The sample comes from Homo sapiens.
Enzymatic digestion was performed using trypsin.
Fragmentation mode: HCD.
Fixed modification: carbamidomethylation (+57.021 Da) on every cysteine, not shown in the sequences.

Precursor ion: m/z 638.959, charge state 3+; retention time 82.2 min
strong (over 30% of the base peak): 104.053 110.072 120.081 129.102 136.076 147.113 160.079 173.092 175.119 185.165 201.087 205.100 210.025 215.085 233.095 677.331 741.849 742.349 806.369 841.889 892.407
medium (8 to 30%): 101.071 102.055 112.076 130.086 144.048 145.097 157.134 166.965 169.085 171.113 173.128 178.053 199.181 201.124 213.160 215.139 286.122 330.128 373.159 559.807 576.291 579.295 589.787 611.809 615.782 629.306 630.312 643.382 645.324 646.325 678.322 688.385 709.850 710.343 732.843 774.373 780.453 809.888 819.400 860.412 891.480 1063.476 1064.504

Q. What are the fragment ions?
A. 147.113 = y1; 579.295 = y4; 576.291 = y9²⁺; 611.809 = y10²⁺; 677.331 = y11²⁺; 741.849 = y12²⁺; 806.369 = y13²⁺; 841.889 = y14²⁺; 892.407 = y15²⁺; 233.095 = b2; 129.102 = y1-H2O; 130.086 = y1-NH3; 709.850 = y12-CH4SO²⁺; 732.843 = y12-H2O²⁺; 774.373 = y13-CH4SO²⁺; 809.888 = y14-CH4SO²⁺; 860.412 = y15-CH4SO²⁺; 215.085 = b2-H2O; 286.122 = b3-H2O; 205.100 = a2; 330.128 = AEE internal; 102.055 = immonium E; 104.053 = immonium M; 742.349 = y12²⁺ M+1

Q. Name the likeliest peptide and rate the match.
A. MTAEEMASDELKEM(ox)RK, 0.99

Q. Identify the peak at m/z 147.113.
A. Ion y1 is the peak at m/z 147.113: the last residue (K), charge 1+.